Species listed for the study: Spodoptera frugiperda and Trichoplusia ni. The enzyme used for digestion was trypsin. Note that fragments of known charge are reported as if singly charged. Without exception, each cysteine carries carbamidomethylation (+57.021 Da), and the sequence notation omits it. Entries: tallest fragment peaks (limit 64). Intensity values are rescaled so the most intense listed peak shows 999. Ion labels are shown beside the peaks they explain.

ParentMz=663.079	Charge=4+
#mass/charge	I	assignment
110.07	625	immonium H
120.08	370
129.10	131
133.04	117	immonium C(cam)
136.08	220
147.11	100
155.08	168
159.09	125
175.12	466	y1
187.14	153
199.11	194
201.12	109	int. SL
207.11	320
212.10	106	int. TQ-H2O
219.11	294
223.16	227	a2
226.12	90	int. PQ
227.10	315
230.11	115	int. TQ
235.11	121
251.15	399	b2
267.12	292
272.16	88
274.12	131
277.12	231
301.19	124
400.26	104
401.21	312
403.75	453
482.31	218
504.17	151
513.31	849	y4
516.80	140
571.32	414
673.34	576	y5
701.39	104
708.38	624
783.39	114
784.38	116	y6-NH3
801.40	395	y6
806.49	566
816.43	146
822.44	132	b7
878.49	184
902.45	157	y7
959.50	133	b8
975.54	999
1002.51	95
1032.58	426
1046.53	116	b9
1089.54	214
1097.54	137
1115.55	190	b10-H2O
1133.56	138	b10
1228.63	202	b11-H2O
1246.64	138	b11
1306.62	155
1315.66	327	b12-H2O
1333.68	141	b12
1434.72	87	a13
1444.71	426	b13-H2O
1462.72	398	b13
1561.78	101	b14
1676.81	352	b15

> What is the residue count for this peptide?
It contains 23 residues.

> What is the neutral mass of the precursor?
The value is 2648.287 Da, the product of (m/z − 1.00728) and 4.

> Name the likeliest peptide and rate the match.
HLETLLDHSSLSEVDATQCPQLR, 99%